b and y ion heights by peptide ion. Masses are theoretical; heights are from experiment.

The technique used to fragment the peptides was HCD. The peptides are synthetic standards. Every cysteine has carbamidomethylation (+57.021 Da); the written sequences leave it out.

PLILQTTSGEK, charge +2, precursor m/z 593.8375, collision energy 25
147.11 6 y1+
211.14 93 b2+
324.23 52 b3+
333.18 2 y3+
420.21 6 y4+
437.31 14 b4+
488.77 2 y9++
521.26 7 y5+
545.31 1 y10++
565.37 9 b5+
622.30 21 y6+
666.42 2 b6+
750.36 42 y7+
863.45 83 y8+
976.53 100 y9+
1040.56 4 b10+
1089.61 19 y10+

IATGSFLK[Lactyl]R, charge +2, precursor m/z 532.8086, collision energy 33
175.12 16 y1+
185.13 34 b2+
286.18 3 b3+
318.20 3 y4++
343.20 1 b4+
361.71 1 y5++
375.24 12 y2+
390.22 1 y6++
440.75 2 y7++
476.27 1 y8++
488.32 21 y3+
635.39 23 y4+
722.42 26 y5+
779.44 51 y6+
880.49 100 y7+
951.53 50 y8+

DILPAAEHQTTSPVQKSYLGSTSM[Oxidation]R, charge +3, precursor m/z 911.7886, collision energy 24
229.12 57 b2+
342.20 21 b3+
654.29 14 y6+
735.37 7 y13++
767.37 14 y7+
902.47 14 b17++
930.43 7 y8+
1012.50 14 y18++
1017.47 21 y9+
1077.02 7 y19++
1112.54 7 y20++
1196.58 100 y22++

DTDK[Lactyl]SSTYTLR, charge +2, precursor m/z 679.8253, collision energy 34
175.12 18 y1+
217.08 8 b2+
288.20 5 y2+
332.11 2 b3+
389.25 9 y3+
514.27 2 y8++
532.22 4 b4+
552.31 10 y4+
571.79 1 y9++
619.26 2 b5+
653.36 13 y5+
740.39 43 y6+
827.43 100 y7+
1027.54 21 y8+
1142.57 18 y9+

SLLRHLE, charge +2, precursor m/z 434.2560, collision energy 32
148.06 15 y1+
201.12 18 b2+
261.14 18 y2+
277.66 6 y4++
304.19 23 b5++
334.20 8 y5++
360.73 8 b6++
390.74 12 y6++
398.20 13 y3+
470.31 42 b4+
554.30 31 y4+
607.37 87 b5+
667.39 100 y5+
720.45 4 b6+
780.47 7 y6+

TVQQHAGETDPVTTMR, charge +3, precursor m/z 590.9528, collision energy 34
175.12 24 y1+
201.12 18 b2+
254.63 1 y4++
306.16 3 y2+
329.18 2 b3+
352.69 23 y6++
407.21 11 y3+
426.20 1 b8++
457.24 1 b4+
508.25 76 y4+
582.77 1 b11++
594.30 4 b5+
607.32 25 y5+
657.81 9 y12++
665.34 7 b6+
704.38 100 y6+
722.36 3 b7+
785.87 1 y14++
819.40 8 y7+
835.40 2 y15++
851.40 5 b8+
920.45 7 y8+
952.45 1 b9+
1067.48 23 b10+
1106.51 16 y10+
1177.55 13 y11+
1314.61 5 y12+

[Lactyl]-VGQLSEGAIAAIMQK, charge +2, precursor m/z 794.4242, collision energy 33
147.11 39 y1+
172.10 43 b1+
229.12 100 b2+
275.17 12 y2+
357.18 60 b3+
406.21 35 y3+
470.26 27 b4+
519.30 19 y4+
557.29 57 b5+
661.37 13 y6+
743.36 11 b7+
845.49 18 y8+
902.51 17 y9+
1031.56 29 y10+
1231.67 18 y12+

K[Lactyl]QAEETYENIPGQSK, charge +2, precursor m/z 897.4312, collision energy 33
147.11 2 y1+
234.14 5 y2+
329.18 27 b2+
362.20 2 y3+
400.22 14 b3+
419.22 6 y4+
516.28 100 y5+
529.26 5 b4+
629.36 7 y6+
658.30 3 b5+
743.40 7 y7+
759.35 2 b6+
872.45 6 y8+
922.42 1 b7+
1035.51 6 y9+
1136.56 7 y10+
1165.50 2 b9+
1265.60 7 y11+
1278.58 2 b10+
1394.64 5 y12+
1465.68 11 y13+
1593.74 1 y14+

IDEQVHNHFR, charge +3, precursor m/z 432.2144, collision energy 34
175.12 39 y1+
229.12 11 b2+
322.19 30 y2+
355.68 41 y5++
405.21 6 y6++
459.25 34 y3+
469.24 6 y7++
533.76 9 y8++
573.29 71 y4+
591.28 30 y9++
710.35 100 y5+
809.42 42 y6+
937.48 11 y7+

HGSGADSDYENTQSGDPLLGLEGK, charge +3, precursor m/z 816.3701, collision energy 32
147.11 6 y1+
195.09 16 b2+
204.13 32 y2+
263.11 3 b6++
282.12 6 b3+
333.18 23 y3+
339.14 3 b4+
364.14 2 b8++
410.18 10 b5+
413.76 11 y8++
445.67 2 b9++
446.26 11 y4+
503.28 67 y5+
510.19 2 b10++
525.21 20 b6+
567.21 4 b11++
612.24 10 b7+
616.37 39 y6+
617.73 30 b12++
725.28 5 b14++
727.26 74 b8+
729.45 6 y7+
826.50 100 y8+
890.33 54 b9+
941.53 11 y9+
998.55 34 y10+
1019.37 63 b10+
1085.58 58 y11+
1133.41 32 b11+
1213.64 11 y12+
1234.46 8 b12+
1314.69 5 y13+
1362.52 4 b13+
1621.60 7 b16+

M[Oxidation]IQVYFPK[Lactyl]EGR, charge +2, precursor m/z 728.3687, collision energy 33
175.12 45 y1+
232.14 100 y2+
361.18 5 y3+
389.19 14 b3+
651.32 5 b5+
658.35 9 y5+
805.42 6 y6+
968.48 10 y7+
1067.55 8 y8+